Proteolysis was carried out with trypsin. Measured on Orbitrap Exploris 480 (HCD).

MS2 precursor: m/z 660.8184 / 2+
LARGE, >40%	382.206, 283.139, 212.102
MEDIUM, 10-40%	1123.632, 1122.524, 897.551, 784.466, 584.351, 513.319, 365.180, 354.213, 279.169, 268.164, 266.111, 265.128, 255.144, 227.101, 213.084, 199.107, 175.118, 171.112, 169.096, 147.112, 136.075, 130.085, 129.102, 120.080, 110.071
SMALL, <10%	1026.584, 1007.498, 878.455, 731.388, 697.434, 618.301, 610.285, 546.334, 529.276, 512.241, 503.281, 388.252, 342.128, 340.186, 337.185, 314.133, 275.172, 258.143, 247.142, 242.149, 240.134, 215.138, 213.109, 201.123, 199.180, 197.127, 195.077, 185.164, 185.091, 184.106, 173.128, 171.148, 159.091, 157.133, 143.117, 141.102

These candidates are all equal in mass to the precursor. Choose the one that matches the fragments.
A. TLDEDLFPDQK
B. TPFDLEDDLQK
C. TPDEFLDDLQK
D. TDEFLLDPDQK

The answer is C. Matched b and y ions: 4 for A, 8 for B, 11 for C and 3 for D.

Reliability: near certain, 99%
Fragment annotation: 120.080 (imm F) | 129.102 (y1-H2O) | 171.112 (a2) | 199.107 (b2) | 147.112 (y1) | 1122.524 (y9) | 130.085 (y1-NH3) | 878.455 (y7) | 258.143 (y2-NH3) | 731.388 (y6) | 342.128 (int(PDE)) | 314.133 (b3) | 1007.498 (y8) | 275.172 (y2) | 618.301 (y5) | 503.281 (y4) | 388.252 (y3)